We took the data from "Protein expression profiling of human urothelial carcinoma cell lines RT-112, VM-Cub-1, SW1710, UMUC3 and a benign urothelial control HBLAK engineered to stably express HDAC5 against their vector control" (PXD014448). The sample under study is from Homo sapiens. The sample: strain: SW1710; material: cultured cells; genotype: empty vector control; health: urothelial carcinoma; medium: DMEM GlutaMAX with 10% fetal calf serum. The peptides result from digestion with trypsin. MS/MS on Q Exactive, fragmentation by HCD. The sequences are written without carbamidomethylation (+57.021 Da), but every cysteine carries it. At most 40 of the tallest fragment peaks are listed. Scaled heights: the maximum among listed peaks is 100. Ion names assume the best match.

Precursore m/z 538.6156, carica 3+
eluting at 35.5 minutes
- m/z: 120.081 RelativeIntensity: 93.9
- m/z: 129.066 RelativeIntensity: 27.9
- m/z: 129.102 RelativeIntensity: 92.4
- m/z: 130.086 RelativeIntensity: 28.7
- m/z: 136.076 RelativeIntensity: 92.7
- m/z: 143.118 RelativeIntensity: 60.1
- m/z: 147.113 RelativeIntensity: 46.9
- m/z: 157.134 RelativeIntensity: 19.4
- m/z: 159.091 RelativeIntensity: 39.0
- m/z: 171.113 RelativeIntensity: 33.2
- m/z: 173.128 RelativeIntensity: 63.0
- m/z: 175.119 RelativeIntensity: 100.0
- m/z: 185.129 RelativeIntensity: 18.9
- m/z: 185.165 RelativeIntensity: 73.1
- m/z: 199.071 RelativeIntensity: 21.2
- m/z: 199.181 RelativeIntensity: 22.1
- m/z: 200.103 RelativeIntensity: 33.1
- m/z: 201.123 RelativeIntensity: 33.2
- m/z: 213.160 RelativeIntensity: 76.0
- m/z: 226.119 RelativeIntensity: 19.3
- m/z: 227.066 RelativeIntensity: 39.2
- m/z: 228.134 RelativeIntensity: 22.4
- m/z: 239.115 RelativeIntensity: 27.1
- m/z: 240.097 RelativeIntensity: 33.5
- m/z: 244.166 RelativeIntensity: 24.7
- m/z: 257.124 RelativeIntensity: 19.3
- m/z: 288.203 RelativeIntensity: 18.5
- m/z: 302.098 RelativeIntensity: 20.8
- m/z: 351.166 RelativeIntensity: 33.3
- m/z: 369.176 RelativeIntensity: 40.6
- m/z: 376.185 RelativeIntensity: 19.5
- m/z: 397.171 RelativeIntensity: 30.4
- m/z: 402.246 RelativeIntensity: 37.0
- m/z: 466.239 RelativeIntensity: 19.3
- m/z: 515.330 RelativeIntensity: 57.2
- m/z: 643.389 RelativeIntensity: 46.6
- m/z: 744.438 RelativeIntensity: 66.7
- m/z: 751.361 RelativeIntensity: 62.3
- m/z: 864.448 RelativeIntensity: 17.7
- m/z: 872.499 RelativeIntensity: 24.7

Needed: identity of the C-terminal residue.
Arginine (R).

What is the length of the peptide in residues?
14 residues in total.

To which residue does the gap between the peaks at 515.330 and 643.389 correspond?
The residue mass of glutamine (Q) is 128.059, which matches the gap of 128.059.

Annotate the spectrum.
y1 +R 175.119, y2 +L 288.203, y3 +N 402.246, y4 +L 515.330, y5 +Q 643.389, y6 +T 744.438, y7 +Q 872.499, b3 +EDG 302.098, b2-H2O 227.066, b4-H2O 397.171

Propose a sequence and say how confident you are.
EDGLAQQQTQLNLR - 99%

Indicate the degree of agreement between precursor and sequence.
The calculated m/z comes out at 538.6129, for an error of +5.0 ppm.

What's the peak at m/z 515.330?
It is y4 at m/z 515.330: the last 4 residues (LNLR), charge 1+.

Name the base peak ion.
The signal at m/z 175.119 is annotated y1: the last residue (R), charge 1+.

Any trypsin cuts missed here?
Missed sites: 0.